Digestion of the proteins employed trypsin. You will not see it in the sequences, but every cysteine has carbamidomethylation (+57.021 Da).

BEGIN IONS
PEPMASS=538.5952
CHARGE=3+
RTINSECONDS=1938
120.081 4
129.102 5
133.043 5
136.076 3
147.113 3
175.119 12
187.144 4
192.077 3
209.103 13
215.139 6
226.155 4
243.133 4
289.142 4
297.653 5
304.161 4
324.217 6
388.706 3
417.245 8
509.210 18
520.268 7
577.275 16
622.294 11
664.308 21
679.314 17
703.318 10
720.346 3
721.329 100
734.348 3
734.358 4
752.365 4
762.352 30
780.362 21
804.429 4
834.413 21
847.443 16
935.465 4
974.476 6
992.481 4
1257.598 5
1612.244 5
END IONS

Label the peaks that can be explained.
175.119 = y1 +R; 304.161 = y2 +Q(+0.98); 417.245 = y3 +L; 577.275 = y4 +C; 289.142 = y4++; 664.308 = y5 +S; 721.329 = y6 +G; 834.413 = y7 +L; 935.465 = y8 +T; 992.481 = y9 +G; 209.103 = b2 +AH; 509.210 = b5 +GQD; 622.294 = b6 +L; 679.314 = b7 +G; 780.362 = b8 +T; 703.318 = y6-H2O; 974.476 = y9-H2O; 762.352 = b8-H2O; 752.365 = a8; 187.144 = internal TL-CO; 215.139 = internal TL; 243.133 = internal LQ(+0.98); 133.043 = immonium C(cam)

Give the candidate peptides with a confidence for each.
1) AHGQDLGTLGSCLQ(+0.98)R [99%]